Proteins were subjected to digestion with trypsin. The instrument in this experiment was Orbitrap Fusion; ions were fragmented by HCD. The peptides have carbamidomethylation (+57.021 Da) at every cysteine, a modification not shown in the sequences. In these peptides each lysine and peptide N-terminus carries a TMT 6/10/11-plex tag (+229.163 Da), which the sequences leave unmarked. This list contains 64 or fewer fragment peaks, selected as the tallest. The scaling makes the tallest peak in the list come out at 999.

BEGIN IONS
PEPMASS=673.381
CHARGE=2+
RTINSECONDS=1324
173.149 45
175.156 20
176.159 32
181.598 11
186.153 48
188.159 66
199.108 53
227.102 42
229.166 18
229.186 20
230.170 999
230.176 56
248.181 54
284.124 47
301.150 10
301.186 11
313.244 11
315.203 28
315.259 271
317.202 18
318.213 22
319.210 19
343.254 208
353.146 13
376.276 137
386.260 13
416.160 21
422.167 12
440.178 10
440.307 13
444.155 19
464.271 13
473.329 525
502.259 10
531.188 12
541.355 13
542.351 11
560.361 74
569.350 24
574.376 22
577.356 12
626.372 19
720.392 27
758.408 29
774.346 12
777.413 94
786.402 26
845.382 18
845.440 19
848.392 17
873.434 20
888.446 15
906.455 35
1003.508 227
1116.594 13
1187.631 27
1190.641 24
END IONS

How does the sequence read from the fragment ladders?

Precursor: m/z 673.381; charge: 2+; neutral mass: 1344.747 Da.

y ions in order from the C-terminus, measured from water plus a proton (19.018):
y1 376.276: +357.258 = K(+229.16)
y2 473.329: +97.053 = P
y3 560.361: +87.032 = S
y4 720.392: +160.031 = C(+57.02)
y5 777.413: +57.021 = G
y6 906.455: +129.042 = E
y7 1003.508: +97.053 = P
Remaining mass between the last y ion and MH+: 342.25 = L/I with the terminal +229.16

b ions: N-terminus first, starting mass one proton (1.007):
b1 343.254: +342.247 = L/I with the terminal +229.16
b2 440.307: +97.053 = P
b3 569.350: +129.043 = E
b4 626.372: +57.022 = G
b5 786.402: +160.030 = C(+57.02)
b6 873.434: +87.032 = S
(MH+ - H2O) less the final b ion: 454.31 = perhaps K(+229.16) + P (order unknown)

Sequence matched: LPEGCSPK (theoretical mass 1344.748 Da). Caveat: nothing in these steps tells L from I.

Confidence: confident
Assigned peaks: 199.108 = internal PE-CO, 227.102 = internal PE, 230.170 = whole tag, 284.124 = internal PEG, 315.259 = a1, 343.254 = b1, 376.276 = y1, 440.307 = b2, 444.155 = internal PEGC, 473.329 = y2, 502.259 = y7++, 531.188 = internal PEGCS, 541.355 = a3, 542.351 = y3-H2O, 560.361 = y3, 569.350 = b3, 626.372 = b4, 720.392 = y4, 758.408 = a5, 777.413 = y5, 786.402 = b5, 845.440 = a6, 873.434 = b6, 888.446 = y6-H2O, 906.455 = y6, 1003.508 = y7